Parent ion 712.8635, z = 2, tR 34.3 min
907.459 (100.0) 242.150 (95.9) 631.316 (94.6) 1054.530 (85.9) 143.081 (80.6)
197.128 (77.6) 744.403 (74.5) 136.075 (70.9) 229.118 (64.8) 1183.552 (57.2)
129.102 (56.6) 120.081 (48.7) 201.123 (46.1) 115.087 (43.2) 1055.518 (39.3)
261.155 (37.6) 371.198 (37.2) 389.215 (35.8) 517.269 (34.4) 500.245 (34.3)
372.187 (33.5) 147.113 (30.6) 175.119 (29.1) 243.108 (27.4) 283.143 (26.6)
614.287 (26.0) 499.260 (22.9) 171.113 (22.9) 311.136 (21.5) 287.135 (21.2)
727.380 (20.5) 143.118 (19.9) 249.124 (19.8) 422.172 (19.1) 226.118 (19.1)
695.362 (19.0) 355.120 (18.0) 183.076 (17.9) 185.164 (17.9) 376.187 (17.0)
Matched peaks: 147.113 is y1 +K; 261.155 is y2 +N; 389.215 is y3 +Q; 517.269 is y4 +Q; 631.316 is y5 +N; 744.403 is y6 +L; 907.459 is y7 +Y; 1054.530 is y8 +F; 143.081 is b2 +AA; 242.150 is b3 +V; 371.198 is b4 +E; 129.102 is y1-H2O; 372.187 is y3-NH3; 499.260 is y4-H2O; 614.287 is y5-NH3; 727.380 is y6-NH3; 500.245 is b5-H2O; 115.087 is a2; 143.118 is internal AV-CO; 171.113 is internal AV; 201.123 is internal VE-CO; 229.118 is internal VE; 243.108 is internal NQ; 283.143 is internal FY-CO; 311.136 is internal FY; 376.187 is internal VEF; 120.081 is imm F; 136.075 is imm Y
Best hit: AAVEFYLNQQNK
Posterior probability: 0.99
Modifications: none
Mass error: +2.0 ppm
Intensity explained: 79%
Cleavages seen: 10 of 11
Precursor neutral mass: 1423.712 Da
Residues whose order the peaks leave open: none

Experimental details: Protease for the digest: trypsin. Instrument = Q Exactive; fragmentation = HCD.